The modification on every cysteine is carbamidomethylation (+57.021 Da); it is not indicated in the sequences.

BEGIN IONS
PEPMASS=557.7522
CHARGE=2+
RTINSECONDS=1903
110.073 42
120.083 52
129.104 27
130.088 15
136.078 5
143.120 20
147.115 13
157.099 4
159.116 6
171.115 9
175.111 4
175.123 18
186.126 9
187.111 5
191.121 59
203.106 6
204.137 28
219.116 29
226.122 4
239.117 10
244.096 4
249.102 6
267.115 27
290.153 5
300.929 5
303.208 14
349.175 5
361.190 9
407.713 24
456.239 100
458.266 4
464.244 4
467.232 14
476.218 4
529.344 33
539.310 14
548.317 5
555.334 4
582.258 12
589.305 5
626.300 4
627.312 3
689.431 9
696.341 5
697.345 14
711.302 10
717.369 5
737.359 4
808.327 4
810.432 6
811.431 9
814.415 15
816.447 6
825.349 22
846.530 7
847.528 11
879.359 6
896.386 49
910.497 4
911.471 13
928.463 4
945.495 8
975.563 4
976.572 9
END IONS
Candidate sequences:
* AFANEDYER | confident, 99%
Mods: none | Elemental formula: C48H67N13O18 | Mass error: +15.4 ppm | Backbone bonds with an ion: 6 of 8 | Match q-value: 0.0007 | Residues the ladder does not order: A1-F2, Y7-E8
Peak annotations: y1 (175.123); y3 (467.232); y4 (582.258); y5 (711.302); y6 (825.349); y7 (896.386); b2 (219.116); b3 (290.153); y6-NH3 (808.327); y7-NH3 (879.359); a2 (191.121); immonium F (120.083); immonium Y (136.078)

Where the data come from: Sample details: material: bacterial cells; medium: meat simulation medium; time: exponential growth phase. Digested with trypsin. Fragmentation was carried out by HCD, with Q Exactive HF-X as the instrument.